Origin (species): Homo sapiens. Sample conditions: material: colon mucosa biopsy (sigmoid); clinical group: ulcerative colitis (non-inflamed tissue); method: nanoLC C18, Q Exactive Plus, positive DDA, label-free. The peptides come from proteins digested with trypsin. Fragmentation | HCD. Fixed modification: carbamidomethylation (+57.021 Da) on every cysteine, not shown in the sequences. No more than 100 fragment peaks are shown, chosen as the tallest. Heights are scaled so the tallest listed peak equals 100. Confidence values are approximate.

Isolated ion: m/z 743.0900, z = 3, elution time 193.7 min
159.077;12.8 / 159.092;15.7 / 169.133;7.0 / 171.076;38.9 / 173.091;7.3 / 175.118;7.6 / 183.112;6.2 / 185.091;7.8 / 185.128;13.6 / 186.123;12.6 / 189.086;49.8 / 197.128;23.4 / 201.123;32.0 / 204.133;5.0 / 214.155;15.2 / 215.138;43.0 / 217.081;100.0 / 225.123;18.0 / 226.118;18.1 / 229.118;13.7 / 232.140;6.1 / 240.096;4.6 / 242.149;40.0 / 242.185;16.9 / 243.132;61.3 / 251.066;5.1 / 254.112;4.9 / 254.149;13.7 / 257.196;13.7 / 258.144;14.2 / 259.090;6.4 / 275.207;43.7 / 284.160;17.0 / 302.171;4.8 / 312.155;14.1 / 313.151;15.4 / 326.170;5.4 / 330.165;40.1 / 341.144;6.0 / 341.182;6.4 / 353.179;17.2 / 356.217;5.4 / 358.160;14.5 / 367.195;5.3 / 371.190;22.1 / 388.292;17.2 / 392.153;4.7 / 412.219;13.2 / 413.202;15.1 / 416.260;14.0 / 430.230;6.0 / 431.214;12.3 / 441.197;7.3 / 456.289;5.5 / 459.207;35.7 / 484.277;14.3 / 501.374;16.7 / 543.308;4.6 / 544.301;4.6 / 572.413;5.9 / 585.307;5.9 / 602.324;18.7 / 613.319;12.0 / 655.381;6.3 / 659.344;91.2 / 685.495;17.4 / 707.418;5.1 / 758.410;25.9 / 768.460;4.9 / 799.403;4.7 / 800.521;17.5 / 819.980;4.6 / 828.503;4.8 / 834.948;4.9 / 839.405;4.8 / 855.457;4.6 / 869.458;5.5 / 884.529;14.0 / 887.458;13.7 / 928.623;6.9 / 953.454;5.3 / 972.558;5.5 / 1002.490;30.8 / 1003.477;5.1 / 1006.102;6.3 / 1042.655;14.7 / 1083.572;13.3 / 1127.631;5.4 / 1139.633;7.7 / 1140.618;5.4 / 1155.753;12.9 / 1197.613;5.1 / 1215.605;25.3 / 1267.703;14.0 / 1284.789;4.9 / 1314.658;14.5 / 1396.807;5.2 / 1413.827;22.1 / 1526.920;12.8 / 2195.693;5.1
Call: TDLEIQIEELNKDLALLKK as its M+1 isotope [fairly high]
PTMs: none
Elemental formula: C99H172N24O33
Monoisotopic mass: 2225.2519 Da
Matched intensity: 37%
Protein's organism: Homo sapiens
Observed mass: 2226.248 Da (M+1 peak)
Residues the ladder does not order: T1-D2, I5-Q6
Marked peaks: b2 (217.08), a2 (189.09), y2 (275.21), b3 (330.17), b4 (459.21), int(EIQ) (371.19), y12 (1413.83), y7 (800.52), y6 (685.50), y3 (388.29), int(EIQ-H2O) (353.18), y4 (501.37), y9 (1042.66), int(DLE) (358.16), int(LEIQ) (484.28), b3-H2O (312.16), y15 2+ (884.53), y2-H2O (257.20), y10 (1155.75), y13 (1526.92), a4 (431.21), b4-H2O (441.20), y8 (928.62), y5 (572.41), int(LEI) (356.22), y12-NH3 (1396.81), y12 2+ (707.42), y11 (1284.79), a3 (302.17)